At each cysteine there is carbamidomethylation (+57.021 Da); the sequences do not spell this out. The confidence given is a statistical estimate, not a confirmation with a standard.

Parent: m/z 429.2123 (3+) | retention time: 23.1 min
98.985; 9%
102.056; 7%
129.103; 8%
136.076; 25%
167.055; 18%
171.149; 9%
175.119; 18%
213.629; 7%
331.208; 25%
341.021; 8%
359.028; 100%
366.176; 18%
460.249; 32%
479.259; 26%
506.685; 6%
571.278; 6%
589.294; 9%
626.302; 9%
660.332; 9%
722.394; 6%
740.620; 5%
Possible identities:
* VHEIM(+15.99)AEEGVR - 99%
Calculated monoisotopic mass: 1284.6132 Da
Mass error: +1.4 ppm
Intensity explained: 44%
Cleavages seen: 7 of 10
Measured neutral mass: 1284.615 Da
Order not shown by the fragments: V1-E3, G9-V10
Marked peaks:
mz,ion
102.06,imm(E)
175.12,y(1)
331.21,y(3)
366.18,b(3)
460.25,y(4)
479.26,b(4)
571.28,y(5)-18
589.29,y(5)
626.30,b(5)
660.33,y(6)

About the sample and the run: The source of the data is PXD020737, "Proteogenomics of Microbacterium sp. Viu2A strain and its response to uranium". Biological source: Microbacterium sp. Shotgun proteomics of the bacterium Microbacterium sp. Viu2A exposed to 10 µM uranyl nitrate versus an unexposed control. Cells were sampled 30 min, 4 h and 24 h after exposure, and proteins were identified against a database derived from the strain's complete genome. Conditions of this sample: strain: Viu2A. Digestion protease: trypsin. Instrument = Q Exactive HF.